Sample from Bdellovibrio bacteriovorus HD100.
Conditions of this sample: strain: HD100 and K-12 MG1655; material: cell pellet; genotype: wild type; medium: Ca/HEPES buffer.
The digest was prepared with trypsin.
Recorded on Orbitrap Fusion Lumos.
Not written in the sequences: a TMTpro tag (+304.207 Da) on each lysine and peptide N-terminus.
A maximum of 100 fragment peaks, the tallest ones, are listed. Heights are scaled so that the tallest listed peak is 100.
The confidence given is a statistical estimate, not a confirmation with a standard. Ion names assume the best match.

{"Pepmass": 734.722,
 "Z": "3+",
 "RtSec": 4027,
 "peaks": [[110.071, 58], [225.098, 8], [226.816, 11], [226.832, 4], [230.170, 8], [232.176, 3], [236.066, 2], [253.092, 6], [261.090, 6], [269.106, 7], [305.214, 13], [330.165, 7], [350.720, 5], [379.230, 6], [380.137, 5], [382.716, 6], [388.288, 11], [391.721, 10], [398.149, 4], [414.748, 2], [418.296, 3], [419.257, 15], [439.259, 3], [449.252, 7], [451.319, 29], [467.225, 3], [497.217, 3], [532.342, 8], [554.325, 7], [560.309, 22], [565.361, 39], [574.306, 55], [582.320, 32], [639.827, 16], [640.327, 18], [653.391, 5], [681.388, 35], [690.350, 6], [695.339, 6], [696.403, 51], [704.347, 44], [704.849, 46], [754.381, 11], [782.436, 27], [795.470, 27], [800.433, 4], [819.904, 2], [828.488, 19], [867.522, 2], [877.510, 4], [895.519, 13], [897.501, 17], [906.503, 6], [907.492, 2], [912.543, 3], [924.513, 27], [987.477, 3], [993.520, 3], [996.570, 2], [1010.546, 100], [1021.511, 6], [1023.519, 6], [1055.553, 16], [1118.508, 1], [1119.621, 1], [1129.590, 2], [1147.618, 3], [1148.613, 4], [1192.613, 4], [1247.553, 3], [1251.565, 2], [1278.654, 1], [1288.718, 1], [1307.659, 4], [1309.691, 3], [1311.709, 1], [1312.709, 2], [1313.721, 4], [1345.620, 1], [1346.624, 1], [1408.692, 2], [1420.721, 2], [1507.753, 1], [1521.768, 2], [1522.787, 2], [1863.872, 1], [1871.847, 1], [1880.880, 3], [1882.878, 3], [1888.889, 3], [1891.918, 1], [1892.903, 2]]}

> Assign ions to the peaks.
451.319 (y1) | 565.361 (y2) | 696.403 (y3) | 795.470 (y4) | 924.513 (y5) | 1055.553 (y6) | 1192.613 (y7) | 1420.721 (y9) | 1521.768 (y10) | 419.257 (b1) | 582.320 (b2) | 681.388 (b3) | 782.436 (b4) | 895.519 (b5) | 1010.546 (b6) | 574.306 (b7++) | 1278.654 (b8) | 639.827 (b8++) | 704.347 (b9++) | 906.503 (y5-H2O) | 907.492 (y5-NH3) | 877.510 (b5-H2O) | 993.520 (b6-NH3) | 1129.590 (b7-H2O) | 695.339 (b9-H2O++) | 554.325 (a2) | 653.391 (a3) | 867.522 (a5) | 225.098 (DH-CO internal) | 253.092 (DH internal) | 261.090 (ME internal) | 269.106 (HM internal) | 330.165 (TLD internal) | 380.137 (HME-H2O internal) | 398.149 (HME internal) | 467.225 (TLDH internal) | 497.217 (LDHM internal) | 110.071 (Imm-H) | 305.214 (cleaved tag) | 640.327 (b8++ isotope) | 704.849 (b9++ isotope)

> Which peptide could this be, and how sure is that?
  NYVTLDHMEVMNK - almost certain

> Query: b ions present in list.
b1, b2, b3, b4, b5, b6, b7, b8 and b9.